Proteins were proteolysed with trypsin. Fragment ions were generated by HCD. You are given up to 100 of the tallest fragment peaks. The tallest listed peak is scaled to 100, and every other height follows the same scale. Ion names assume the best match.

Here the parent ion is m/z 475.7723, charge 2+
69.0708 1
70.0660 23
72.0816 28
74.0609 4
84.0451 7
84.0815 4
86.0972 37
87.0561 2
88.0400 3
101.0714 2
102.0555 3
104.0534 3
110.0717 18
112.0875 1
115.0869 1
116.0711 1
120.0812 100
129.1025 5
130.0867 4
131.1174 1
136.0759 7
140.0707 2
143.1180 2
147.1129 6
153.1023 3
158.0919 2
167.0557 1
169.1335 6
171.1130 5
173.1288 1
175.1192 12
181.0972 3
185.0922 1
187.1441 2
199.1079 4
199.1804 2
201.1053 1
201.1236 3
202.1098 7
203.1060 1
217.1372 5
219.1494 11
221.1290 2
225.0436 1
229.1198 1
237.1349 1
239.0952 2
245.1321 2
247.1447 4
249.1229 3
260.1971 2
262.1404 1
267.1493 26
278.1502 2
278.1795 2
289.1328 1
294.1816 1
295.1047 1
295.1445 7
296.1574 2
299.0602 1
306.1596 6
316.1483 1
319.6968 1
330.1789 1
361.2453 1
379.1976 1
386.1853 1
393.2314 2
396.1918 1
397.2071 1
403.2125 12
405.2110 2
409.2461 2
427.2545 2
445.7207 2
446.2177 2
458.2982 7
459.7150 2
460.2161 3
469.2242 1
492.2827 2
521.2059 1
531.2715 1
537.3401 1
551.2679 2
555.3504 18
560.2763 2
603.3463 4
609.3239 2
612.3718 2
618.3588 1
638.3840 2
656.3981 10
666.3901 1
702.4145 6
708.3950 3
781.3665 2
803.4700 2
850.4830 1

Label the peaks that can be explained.
147.1129: y1, 260.1971: y2, 361.2453: y3, 458.2982: y4, 555.3504: y5, 278.1795: y5 2+, 656.3981: y6, 803.4700: y7, 295.1445: b2, 396.1918: b3, 129.1025: y1-H2O, 130.0867: y1-NH3, 537.3401: y5-H2O, 638.3840: y6-H2O, 319.6968: y6-H2O 2+, 393.2314: y7-H2O 2+, 267.1493: a2, 171.1130: internal TP-CO, 181.0972: internal TP-H2O, 199.1079: internal TP, 221.1290: internal FT-CO, 249.1229: internal FT, 397.2071: internal TPPT, 409.2461: internal PPTI, 70.0660: immonium P, 74.0609: immonium T, 84.0815: immonium K-NH3, 86.0972: immonium L/I, 120.0812: immonium F

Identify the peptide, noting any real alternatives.
1. FFTPPTIK - almost certain

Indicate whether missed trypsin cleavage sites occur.
No.

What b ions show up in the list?
b2 and b3.

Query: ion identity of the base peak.
That's immonium F at m/z 120.0812, in other words the immonium ion of phenylalanine.